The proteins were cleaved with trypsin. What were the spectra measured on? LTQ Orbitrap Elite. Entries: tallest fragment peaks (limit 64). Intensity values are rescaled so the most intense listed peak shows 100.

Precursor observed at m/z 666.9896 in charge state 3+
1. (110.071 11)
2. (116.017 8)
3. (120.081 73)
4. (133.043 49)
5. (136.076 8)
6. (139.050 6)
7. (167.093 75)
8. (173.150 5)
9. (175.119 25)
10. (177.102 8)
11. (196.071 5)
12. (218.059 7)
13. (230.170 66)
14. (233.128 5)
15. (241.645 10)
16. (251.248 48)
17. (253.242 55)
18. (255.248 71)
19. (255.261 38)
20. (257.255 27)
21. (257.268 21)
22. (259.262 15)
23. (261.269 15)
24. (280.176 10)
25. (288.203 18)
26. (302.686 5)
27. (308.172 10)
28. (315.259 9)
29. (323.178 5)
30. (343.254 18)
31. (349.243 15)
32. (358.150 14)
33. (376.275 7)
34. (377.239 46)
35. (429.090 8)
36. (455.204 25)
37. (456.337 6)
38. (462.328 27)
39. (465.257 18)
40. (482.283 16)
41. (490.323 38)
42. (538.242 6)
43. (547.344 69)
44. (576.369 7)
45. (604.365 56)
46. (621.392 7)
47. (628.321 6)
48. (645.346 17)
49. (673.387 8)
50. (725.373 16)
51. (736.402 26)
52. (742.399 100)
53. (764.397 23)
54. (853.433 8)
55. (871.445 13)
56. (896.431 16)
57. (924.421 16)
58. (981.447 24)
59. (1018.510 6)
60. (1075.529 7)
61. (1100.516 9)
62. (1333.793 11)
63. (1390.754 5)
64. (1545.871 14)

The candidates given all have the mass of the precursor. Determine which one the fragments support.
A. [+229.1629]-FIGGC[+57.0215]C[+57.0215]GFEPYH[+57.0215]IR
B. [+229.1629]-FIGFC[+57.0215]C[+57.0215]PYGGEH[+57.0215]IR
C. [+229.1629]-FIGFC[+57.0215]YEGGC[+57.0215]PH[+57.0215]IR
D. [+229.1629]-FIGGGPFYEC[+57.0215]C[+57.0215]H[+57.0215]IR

Choice A ([+229.1629]-FIGGC[+57.0215]C[+57.0215]GFEPYH[+57.0215]IR).

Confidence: 90%
Fragment matches:
H immonium 110.07
F immonium 120.08
C(cam) immonium 133.04
Y immonium 136.08
y1 175.12
int. GC[+57.0215] 218.06
whole tag 230.17
y3++ 241.65
int. H[+57.0215]I-CO 280.18
y2 288.20
int. H[+57.0215]I 308.17
y4++ 323.18
a1 349.24
int. YH[+57.0215] 358.15
b1 377.24
int. PYH[+57.0215] 455.20
a2 462.33
y3-NH3 465.26
y3 482.28
b2 490.32
b3 547.34
a4 576.37
b4 604.37
y4-NH3 628.32
y4 645.35
y5-NH3 725.37
a5 736.40
y5 742.40
b5 764.40
y6-H2O 853.43
y6 871.45
a6 896.43
b6 924.42
b7 981.45
y7 1018.51
y8 1075.53